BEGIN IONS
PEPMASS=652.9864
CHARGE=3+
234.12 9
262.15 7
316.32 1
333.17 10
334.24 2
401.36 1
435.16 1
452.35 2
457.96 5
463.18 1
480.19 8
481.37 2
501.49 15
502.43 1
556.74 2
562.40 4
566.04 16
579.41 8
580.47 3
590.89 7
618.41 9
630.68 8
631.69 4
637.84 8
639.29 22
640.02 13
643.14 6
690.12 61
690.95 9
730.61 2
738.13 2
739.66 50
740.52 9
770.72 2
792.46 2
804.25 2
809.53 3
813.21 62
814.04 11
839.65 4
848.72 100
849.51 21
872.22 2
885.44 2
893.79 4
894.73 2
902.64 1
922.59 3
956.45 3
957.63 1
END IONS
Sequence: [+57.0215]-GFAFVTFESPADAKDAAR (prob. 65%)
Neutral mass: 1955.937 Da
Explained peaks: 234.12 = a2+; 262.15 = b2+; 333.17 = b3+; 457.96 = y9++; 480.19 = b4+; 481.37 = b4+ iso1; 501.49 = y10++; 566.04 = y11++; 579.41 = b5+; 580.47 = b5+ iso1; 639.29 = y12++; 690.12 = y13++; 739.66 = y14++; 809.53 = b7-H2O+; 813.21 = y15++; 848.72 = y16++; 956.45 = b8+; 957.63 = b8+ iso1

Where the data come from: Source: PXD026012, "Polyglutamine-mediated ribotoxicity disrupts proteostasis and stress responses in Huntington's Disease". The study's record names Homo sapiens and Mus musculus. Experimental condition: method: CID, ion trap MS/MS peak list (MaxQuant). Digestion was done with trypsin. The fragment scans are low resolution (about ±0.5 m/z).